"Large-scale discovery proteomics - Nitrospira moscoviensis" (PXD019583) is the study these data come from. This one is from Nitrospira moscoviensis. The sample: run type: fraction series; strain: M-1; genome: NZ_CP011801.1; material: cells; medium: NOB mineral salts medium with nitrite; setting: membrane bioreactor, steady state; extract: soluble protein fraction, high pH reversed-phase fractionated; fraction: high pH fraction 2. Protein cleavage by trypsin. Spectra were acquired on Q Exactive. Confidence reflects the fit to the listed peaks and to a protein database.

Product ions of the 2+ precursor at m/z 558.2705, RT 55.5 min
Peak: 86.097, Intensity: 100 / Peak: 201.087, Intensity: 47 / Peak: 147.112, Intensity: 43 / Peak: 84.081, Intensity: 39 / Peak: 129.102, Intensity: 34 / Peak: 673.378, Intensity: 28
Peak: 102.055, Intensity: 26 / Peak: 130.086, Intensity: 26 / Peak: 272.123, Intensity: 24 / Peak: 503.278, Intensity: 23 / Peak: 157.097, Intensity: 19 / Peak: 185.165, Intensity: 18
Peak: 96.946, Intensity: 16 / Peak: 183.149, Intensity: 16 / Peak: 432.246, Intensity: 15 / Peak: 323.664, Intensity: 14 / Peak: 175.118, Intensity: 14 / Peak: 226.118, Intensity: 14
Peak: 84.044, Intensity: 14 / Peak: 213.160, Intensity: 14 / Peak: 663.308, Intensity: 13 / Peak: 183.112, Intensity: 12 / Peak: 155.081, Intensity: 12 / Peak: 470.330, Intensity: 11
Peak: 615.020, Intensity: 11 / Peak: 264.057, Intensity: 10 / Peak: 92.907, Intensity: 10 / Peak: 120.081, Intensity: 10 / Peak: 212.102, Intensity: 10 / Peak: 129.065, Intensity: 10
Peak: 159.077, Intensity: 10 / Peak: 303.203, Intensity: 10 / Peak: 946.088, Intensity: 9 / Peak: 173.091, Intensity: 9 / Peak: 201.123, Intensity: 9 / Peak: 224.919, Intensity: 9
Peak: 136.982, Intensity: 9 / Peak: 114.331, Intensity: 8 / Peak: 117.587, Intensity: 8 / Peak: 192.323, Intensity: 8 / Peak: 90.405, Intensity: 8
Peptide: [-17.0265]-QMAEAVAEGVK
Estimated probability: 99%
Calculated monoisotopic mass: 1114.5329 Da
Mass error: -5.7 ppm
Share of listed intensity explained: 38%
Cleavages seen: 5 of 10
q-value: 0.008
Protein: NAD(P)H:quinone oxidoreductase WrbA (wrbA, A0A0K2GHB0)
Location: 55-65
Protein's organism: Nitrospira moscoviensis
Residues whose order the peaks leave open: Q1-E4, A5-V6, G9-V10
Ions assigned:
| m/z | ion |
|---|---|
| 84.044 | a1 |
| 84.081 | imm. K-NH3 |
| 102.055 | imm. E |
| 129.102 | y1-H2O |
| 130.086 | y1-NH3 |
| 147.112 | y1 |
| 272.123 | int(AEA) |
| 303.203 | y3 |
| 432.246 | y4 |
| 503.278 | y5 |
| 673.378 | y7 |